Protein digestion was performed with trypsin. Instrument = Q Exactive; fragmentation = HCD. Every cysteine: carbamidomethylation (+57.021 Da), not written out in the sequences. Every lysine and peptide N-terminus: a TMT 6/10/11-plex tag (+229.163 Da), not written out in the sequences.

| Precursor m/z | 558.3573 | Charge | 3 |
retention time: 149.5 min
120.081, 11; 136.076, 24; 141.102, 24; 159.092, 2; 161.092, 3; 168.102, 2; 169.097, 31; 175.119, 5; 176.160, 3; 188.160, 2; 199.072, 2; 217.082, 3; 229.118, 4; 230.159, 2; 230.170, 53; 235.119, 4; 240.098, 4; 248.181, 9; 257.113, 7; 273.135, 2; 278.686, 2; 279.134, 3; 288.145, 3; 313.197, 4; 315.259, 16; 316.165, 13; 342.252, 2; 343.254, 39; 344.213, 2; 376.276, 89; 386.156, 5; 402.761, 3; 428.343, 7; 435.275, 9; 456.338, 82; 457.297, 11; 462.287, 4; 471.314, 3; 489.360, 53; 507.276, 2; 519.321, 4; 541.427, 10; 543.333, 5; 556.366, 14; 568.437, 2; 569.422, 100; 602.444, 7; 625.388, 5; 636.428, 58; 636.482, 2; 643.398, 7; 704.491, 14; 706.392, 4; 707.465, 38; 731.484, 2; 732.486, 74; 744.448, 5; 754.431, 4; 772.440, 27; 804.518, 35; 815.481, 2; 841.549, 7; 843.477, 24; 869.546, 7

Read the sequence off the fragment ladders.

Precursor record: m/z 558.3573 | charge 3+ | neutral mass 1672.050 Da.

We read the y series from the C-terminus, starting from water plus a proton (19.018):
y1 376.276: +357.258 = K(+229.16)
y2 489.360: +113.084 = L/I
y3 636.428: +147.068 = F
y4 707.465: +71.037 = A
y5 804.518: +97.053 = P
Mass difference, last y ion to MH+: 868.54 = a gap that this step does not resolve

b ladder, starting at 1.007 for a proton, read from the N-terminus:
b1 343.254: +342.247 = L/I with the terminal +229.16
b2 456.338: +113.084 = L/I
b3 569.422: +113.084 = L/I
b4 732.486: +163.064 = Y
b5 869.546: +137.060 = H

For the matched peptide, ILIYHPAFIK, the calculated mass is 1672.048 Da. The ladders do not distinguish L from I.

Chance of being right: 0.99
Matched peaks: 120.081: imm. F, 136.076: imm. Y, 141.102: internal-PA-CO, 169.097: internal-PA, 230.170: whole tag, 235.119: internal-HP, 315.259: a1, 316.165: internal-PAF, 343.254: b1, 376.276: y1, 402.761: y5^2, 428.343: a2, 435.275: b5^2, 456.338: b2, 489.360: y2, 519.321: b7^2, 541.427: a3, 569.422: b3, 636.428: y3, 704.491: a4, 707.465: y4, 732.486: b4, 804.518: y5, 841.549: a5, 869.546: b5